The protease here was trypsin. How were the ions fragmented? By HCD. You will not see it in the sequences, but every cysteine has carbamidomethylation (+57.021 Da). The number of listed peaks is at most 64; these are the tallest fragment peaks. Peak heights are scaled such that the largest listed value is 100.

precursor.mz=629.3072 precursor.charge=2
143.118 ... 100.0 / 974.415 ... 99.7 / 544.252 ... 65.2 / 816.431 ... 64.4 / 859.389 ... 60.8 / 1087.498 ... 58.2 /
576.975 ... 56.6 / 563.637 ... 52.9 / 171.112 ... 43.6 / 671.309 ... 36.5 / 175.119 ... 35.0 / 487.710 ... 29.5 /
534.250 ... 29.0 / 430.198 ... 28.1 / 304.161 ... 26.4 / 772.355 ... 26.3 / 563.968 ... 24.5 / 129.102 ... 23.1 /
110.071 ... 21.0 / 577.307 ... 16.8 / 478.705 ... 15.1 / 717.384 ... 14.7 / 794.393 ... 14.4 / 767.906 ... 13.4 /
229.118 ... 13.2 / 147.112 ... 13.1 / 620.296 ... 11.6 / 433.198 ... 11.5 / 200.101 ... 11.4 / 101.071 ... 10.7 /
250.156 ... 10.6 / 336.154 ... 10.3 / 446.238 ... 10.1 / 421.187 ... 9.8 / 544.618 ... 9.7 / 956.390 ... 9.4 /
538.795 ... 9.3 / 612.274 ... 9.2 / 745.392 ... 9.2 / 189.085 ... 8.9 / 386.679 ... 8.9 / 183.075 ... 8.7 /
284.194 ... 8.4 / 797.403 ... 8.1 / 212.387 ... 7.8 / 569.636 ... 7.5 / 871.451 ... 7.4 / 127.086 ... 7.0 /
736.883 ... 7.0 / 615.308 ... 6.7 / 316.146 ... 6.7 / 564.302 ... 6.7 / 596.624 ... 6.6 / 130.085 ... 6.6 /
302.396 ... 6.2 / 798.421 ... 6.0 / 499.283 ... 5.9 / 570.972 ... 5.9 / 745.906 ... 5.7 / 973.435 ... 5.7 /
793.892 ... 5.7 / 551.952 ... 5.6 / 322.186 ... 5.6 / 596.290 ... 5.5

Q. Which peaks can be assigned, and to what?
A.
  175.12 y1
  304.16 y2
  534.25 y4
  671.31 y5
  336.15 y5++
  772.36 y6
  386.68 y6++
  859.39 y7
  430.20 y7++
  974.42 y8
  487.71 y8++
  1087.50 y9
  544.25 y9++
  171.11 b2
  284.19 b3
  421.19 y7-H2O++
  478.71 y8-H2O++
  143.12 a2
  620.30 parent-H2O++
  189.09 int ST
  229.12 int ID
  316.15 int IDS
  110.07 immonium H

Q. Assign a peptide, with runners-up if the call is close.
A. GIIDSTHTEQ[Deamidated]R (near certain, 99%)

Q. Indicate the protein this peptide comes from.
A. Plasma membrane calcium-transporting ATPase 2 (Atp2b2, Q9R0K7, Mus musculus), residues 757 to 767 (other genes whose proteins hold it: 1).

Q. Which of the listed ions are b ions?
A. b2 and b3.

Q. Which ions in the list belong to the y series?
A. y1, y2, y4, y5, y6, y7, y8 and y9.

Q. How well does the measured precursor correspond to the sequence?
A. Theory gives m/z 629.3071; the error is then +0.1 ppm.